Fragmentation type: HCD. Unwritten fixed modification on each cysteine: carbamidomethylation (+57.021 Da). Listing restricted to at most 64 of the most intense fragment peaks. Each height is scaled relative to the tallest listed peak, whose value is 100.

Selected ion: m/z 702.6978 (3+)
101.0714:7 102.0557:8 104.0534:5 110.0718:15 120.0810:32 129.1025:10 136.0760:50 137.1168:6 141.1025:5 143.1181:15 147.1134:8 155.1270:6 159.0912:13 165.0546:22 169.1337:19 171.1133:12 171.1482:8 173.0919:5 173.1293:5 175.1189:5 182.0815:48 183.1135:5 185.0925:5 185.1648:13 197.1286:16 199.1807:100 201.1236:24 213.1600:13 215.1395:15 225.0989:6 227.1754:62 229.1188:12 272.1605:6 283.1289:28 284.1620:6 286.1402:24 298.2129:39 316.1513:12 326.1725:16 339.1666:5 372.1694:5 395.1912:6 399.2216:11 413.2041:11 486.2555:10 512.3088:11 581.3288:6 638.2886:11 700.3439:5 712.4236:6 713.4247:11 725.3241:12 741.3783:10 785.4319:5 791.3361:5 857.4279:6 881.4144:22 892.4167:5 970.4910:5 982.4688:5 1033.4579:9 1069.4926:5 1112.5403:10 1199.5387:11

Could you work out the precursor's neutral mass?
2105.072 Da, calculated as (m/z − 1.00728) × 3.

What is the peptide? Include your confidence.
LIAVDISPVESTGVSHFATY (0.99)

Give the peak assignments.
182.0815 is y1+ | 283.1289 is y2+ | 638.2886 is y5+ | 725.3241 is y6+ | 881.4144 is y8+ | 982.4688 is y9+ | 1069.4926 is y10+ | 227.1754 is b2+ | 298.2129 is b3+ | 512.3088 is b5+ | 712.4236 is b7+ | 199.1807 is a2+ | 143.1181 is int(AV-CO) | 169.1337 is int(PV-CO) | 171.1133 is int(AV) | 173.0919 is int(AT) | 173.1293 is int(IS-CO) | 183.1135 is int(IS-H2O) | 185.0925 is int(SP) | 197.1286 is int(PV) | 201.1236 is int(IS) | 225.0989 is int(SH) | 229.1188 is int(DI) | 284.1620 is int(SPV) | 286.1402 is int(AVD) | 316.1513 is int(DIS) | 326.1725 is int(PVE) | 372.1694 is int(SHF) | 399.2216 is int(IAVD) | 413.2041 is int(DISP) | 102.0557 is imm. E | 110.0718 is imm. H | 120.0810 is imm. F | 136.0760 is imm. Y